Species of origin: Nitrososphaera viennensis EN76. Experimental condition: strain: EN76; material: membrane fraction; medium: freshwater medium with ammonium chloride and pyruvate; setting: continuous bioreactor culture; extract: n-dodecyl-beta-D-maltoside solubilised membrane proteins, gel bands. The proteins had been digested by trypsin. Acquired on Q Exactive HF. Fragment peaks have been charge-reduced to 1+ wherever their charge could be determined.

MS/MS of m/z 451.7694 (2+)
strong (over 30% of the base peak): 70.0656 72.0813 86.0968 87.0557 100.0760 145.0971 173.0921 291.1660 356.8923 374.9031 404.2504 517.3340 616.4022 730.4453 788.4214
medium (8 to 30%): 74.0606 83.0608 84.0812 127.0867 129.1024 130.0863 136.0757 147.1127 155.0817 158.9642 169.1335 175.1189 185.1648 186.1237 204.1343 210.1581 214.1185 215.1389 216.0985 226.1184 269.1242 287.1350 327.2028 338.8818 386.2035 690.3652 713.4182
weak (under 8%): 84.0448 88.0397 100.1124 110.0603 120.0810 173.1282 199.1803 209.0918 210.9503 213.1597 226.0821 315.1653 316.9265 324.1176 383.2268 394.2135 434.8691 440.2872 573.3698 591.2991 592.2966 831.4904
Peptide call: ATNVLLSGK
Reliability: 0.99
Mods: none
Elemental formula: C39H71N11O13
Calculated monoisotopic mass: 901.5233 Da
Precursor error: +1.1 ppm
Intensity explained: 66%
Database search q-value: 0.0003
Organism: Nitrososphaera viennensis
Observed mass: 901.524 Da
Peak assignments: 72.0813 (V immonium) | 74.0606 (T immonium) | 84.0812 (K-NH3 immonium) | 86.0968 (L/I immonium) | 87.0557 (N immonium) | 129.1024 (y1-H2O) | 130.0863 (y1-NH3) | 145.0971 (a2) | 147.1127 (y1) | 155.0817 (b2-H2O) | 173.0921 (b2) | 185.1648 (int VL-CO) | 186.1237 (y2-H2O) | 204.1343 (y2) | 213.1597 (int VL) | 214.1185 (int NV) | 216.0985 (int TN) | 269.1242 (b3-H2O) | 287.1350 (b3) | 291.1660 (y3) | 315.1653 (int TNV) | 327.2028 (int NVL) | 386.2035 (b4) | 404.2504 (y4) | 440.2872 (int NVLL) | 517.3340 (y5) | 616.4022 (y6) | 713.4182 (y7-NH3) | 730.4453 (y7) | 831.4904 (y8)